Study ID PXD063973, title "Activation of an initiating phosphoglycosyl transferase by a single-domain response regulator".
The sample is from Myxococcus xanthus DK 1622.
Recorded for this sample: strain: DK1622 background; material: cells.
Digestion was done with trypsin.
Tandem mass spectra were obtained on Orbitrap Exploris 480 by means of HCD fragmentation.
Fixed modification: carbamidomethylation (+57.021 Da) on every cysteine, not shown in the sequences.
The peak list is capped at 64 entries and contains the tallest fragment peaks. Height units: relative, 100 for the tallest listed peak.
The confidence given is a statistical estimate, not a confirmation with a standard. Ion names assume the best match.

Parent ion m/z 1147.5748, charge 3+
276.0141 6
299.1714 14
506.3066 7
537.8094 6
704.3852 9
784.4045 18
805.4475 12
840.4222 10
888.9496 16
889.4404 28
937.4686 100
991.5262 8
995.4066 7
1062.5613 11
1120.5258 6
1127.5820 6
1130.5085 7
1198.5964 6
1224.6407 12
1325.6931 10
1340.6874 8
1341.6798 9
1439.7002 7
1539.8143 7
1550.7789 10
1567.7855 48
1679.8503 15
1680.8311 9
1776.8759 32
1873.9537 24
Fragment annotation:
  704.39 y6
  805.45 y7
  991.53 y8
  1062.56 y9
  1679.85 y14
  840.42 y14++
  1776.88 y15
  888.95 y15++
  1873.95 y16
  937.47 y16++
  299.17 b3
  1224.64 b12
  1325.69 b13
  1439.70 b14
  1567.79 b15
  784.40 b15++
  1550.78 b15-NH3
Proposed peptide: NAIAAGFLTHEVTNQPPPLEYDAWTTDTVLR
Probability correct: 0.90
Modifications: none; Molecular formula: C155H234N40O49; Precursor error: -0.7 ppm; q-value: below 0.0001; Taxon: Myxococcus xanthus